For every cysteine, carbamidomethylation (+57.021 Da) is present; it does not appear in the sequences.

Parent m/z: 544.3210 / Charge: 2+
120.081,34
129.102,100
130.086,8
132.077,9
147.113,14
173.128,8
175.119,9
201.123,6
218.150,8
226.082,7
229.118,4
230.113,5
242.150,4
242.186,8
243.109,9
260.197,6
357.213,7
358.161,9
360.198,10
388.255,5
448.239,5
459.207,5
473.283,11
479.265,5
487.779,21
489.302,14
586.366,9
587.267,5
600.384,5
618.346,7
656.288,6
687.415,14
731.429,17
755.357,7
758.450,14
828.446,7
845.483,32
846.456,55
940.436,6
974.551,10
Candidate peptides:
* IKDLETQLK (prob. 99%)
Mods: none | Calculated mass: 1086.6285 Da | Precursor error: -0.9 ppm | Cleavages seen: 8 of 8 | From protein: Centrosomal protein of 290 kDa (CEP290, O15078) | Position in protein: 2385-2393 | Organism: Homo sapiens | Stretches of unproven order: none
Ions assigned: y1 +K (147.11), y2 +L (260.20), y3 +Q (388.26), y4 +T (489.30), y5 +E (618.35), y6 +L (731.43), y7 +D (846.46), y8 +K (974.55), y8²⁺ (487.78), b2 +IK (242.19), b3 +D (357.21), b7 (828.45), y1-H2O (129.10), y1-NH3 (130.09), y8-NH3²⁺ (479.27), int DLE (358.16), int DLET (459.21)

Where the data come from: This sample is of Homo sapiens origin. Experimental condition: clinical group: histologically normal; time: adult; material: testis; extract: basic reversed-phase peptide fractionation; method: basic reversed-phase fractionation, LTQ Orbitrap Elite; fraction: 04. Protease: trypsin. The experiment used HCD for fragmentation.